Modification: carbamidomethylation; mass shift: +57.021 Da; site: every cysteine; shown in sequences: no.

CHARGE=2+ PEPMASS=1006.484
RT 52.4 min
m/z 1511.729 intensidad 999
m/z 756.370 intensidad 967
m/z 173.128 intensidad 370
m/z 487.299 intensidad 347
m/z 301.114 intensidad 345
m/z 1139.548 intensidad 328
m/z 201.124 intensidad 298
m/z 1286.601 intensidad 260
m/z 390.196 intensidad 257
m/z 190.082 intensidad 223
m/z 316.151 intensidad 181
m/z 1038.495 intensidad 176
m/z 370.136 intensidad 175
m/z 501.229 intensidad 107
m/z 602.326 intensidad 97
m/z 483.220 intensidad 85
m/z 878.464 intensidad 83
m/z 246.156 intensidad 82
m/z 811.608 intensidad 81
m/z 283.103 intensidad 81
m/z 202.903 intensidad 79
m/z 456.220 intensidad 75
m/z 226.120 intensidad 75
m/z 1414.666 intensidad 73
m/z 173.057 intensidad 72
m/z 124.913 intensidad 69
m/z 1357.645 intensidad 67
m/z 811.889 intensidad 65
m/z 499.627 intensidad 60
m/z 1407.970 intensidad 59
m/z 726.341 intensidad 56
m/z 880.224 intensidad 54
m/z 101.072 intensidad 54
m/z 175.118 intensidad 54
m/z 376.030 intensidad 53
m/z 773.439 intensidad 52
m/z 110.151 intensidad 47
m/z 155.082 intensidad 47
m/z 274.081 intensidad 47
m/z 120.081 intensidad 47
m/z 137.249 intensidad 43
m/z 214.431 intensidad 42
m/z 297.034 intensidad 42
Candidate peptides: {"SIDGQPGAFTCYLDAGLAR": 0.99}
Modified residues: only the fixed ones; Formula: C87H134N24O29S; Bond coverage: 13 of 18; Source protein: Large ribosomal subunit protein uL18 (RPL5, P46777); Residues: 134-152; Neutral mass: 2010.953 Da
Labelled peaks: 1511.729 = y14 | 756.370 = y14(2+) | 173.128 = a2 | 487.299 = y5 | 301.114 = DGQ internal | 1139.548 = y10 | 201.124 = b2 | 1286.601 = y11 | 316.151 = b3 | 1038.495 = y9 | 501.229 = b5 | 602.326 = y6 | 483.220 = b5-18 | 878.464 = y8 | 246.156 = y2 | 226.120 = QP internal | 1414.666 = y13 | 173.057 = DG internal | 1357.645 = y12 | 811.889 = y15-17(2+) | 726.341 = b8 | 101.072 = Q immonium | 175.118 = y1 | 155.082 = PG internal | 120.081 = F immonium

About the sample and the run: Biological source: Homo sapiens. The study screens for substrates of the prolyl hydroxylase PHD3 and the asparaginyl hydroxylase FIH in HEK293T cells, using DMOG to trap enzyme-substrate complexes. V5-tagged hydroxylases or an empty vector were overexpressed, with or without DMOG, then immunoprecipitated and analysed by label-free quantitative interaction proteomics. Experimental condition: strain: HEK293T; medium: DMEM with 10% fetal calf serum and 2 mM glutamine; method: Q Exactive, HCD, label-free. Acquired with HCD fragmentation.